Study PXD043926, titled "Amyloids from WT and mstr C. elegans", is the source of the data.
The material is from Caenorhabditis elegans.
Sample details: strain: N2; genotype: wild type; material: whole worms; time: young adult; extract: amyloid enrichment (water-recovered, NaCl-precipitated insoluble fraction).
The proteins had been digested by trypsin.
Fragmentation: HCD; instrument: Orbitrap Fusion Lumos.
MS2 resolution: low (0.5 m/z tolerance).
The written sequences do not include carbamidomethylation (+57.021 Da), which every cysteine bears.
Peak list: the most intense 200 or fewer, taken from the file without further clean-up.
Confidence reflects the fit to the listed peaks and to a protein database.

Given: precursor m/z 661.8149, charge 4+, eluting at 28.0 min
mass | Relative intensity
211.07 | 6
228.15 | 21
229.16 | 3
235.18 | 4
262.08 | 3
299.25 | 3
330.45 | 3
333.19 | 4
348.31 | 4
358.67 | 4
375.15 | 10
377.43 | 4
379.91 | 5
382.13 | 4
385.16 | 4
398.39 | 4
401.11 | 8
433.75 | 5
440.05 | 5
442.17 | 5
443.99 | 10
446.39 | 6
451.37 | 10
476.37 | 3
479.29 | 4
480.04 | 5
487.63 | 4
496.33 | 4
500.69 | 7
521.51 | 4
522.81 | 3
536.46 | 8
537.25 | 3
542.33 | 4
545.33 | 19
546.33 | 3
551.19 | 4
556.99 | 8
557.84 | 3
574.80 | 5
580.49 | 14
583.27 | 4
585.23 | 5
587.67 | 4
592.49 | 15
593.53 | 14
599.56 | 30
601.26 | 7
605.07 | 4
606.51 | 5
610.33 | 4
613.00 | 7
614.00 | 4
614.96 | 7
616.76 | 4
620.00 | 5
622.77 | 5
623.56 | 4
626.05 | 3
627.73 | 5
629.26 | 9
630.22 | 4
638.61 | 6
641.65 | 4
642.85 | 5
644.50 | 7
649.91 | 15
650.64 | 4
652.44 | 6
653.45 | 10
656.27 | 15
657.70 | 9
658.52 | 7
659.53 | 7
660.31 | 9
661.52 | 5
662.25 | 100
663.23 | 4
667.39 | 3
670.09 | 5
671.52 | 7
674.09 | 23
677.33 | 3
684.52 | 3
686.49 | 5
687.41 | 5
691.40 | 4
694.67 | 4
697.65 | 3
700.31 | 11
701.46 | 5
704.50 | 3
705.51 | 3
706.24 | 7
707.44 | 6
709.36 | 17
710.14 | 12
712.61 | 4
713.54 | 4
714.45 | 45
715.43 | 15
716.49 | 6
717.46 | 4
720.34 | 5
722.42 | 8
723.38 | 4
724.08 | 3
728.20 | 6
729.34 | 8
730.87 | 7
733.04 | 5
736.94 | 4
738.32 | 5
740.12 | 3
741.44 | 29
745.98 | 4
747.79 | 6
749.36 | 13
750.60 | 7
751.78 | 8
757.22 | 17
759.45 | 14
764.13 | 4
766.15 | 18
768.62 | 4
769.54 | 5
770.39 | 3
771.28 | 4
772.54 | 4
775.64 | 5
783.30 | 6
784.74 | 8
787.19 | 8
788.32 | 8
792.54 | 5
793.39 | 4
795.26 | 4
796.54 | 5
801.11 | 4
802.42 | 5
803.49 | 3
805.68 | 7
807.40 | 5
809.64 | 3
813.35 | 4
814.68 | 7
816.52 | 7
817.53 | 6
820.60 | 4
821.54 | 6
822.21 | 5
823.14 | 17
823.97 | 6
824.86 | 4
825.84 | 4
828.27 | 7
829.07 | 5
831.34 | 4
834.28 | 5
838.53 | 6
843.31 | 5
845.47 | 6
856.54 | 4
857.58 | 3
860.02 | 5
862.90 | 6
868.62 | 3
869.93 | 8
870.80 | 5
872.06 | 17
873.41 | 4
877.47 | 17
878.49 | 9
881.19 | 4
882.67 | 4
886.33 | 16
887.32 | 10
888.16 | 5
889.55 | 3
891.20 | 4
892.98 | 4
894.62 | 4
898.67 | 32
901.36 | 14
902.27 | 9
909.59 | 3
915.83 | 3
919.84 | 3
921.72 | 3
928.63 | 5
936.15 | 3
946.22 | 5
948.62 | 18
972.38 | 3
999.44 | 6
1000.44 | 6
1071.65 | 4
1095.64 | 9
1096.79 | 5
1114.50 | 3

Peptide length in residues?
24 amino acid residues.

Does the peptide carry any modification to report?
None to report.

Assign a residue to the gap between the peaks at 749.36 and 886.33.
For a gap of 136.97, the match is histidine (H), with residue mass 137.06.

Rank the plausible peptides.
  SAHSSDMANVNLAYALIHSNNMQR - 0.99

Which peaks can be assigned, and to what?
585.23 (b6+); 592.49 (y10++); 649.91 (b13++); 674.09 (y11++); 709.36 (y12++); 749.36 (y6+); 766.15 (y13++); 787.19 (b8+); 823.14 (y14++); 886.33 (y7+); 887.32 (y7+ iso1); 901.36 (b9+); 902.27 (b9+ iso1); 948.62 (b18++); 999.44 (y8+); 1114.50 (b11+)

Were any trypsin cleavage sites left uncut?
Zero missed sites.

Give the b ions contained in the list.
b6, b8, b9, b11, b13 and b18.

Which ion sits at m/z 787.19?
m/z 787.19: b8+, the first 8 residues (SAHSSDMA), charge 1+.

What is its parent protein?
Leucine-rich PPR motif-containing protein, mitochondrial (mma-1, Q17974), residues 928 to 951.